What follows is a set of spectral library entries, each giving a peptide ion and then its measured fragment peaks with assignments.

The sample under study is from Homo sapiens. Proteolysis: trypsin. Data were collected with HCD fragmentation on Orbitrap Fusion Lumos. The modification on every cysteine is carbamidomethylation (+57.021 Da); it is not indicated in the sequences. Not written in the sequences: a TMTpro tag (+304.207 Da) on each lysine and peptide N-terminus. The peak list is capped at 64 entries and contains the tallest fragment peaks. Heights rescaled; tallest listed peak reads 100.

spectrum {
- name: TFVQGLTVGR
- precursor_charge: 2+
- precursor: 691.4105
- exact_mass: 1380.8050
         m/z          int          ion
     120.081            3   immonium F
     136.075            4
     136.409            3
     158.092            5       y1-NH3
     175.119           13           y1
     178.406           91
     178.413            7
     230.170           11
     232.140            4           y2
     233.180            3
     254.150            3 int(GLT-H2O)
     272.160            3     int(GLT)
     305.214            5  cleaved tag
     314.182            3       y3-NH3
     331.209            3           y3
     406.262           13           b1
     419.243            7
     432.257            4           y4
     433.274            3
     451.321            4
     480.248            3
     552.839            4
     553.331           14           b2
     602.362            9           y6
     609.388            5
     624.404            4           a3
     652.399           14           b3
     669.397           10
     682.404           12 precursor-H2O(2+)
     730.420            8           y7
     741.377            3
     742.374            4
     780.458           14           b4
     829.489           10           y8
     837.479           19           b5
     922.570            4           a6
     950.565            8           b6
     976.556           19           y9
    1033.599            5       b7-H2O
    1051.610            6           b7
    1077.606           12
    1148.504            3
    1149.509            6
    1149.640            6
    1152.648           16
    1176.651            3
    1181.666            6
    1182.666            6
    1202.657            5
    1203.654            9
    1206.668            4
    1207.680            6
    1208.671           10
    1209.670           12
    1219.680           30
    1220.676           74
    1221.676           87
    1224.687           67
    1225.691           78
    1226.694          100
    1248.670            5
    1250.675            5
    1252.682            6
    1254.689            7
}
Certainty: 0.99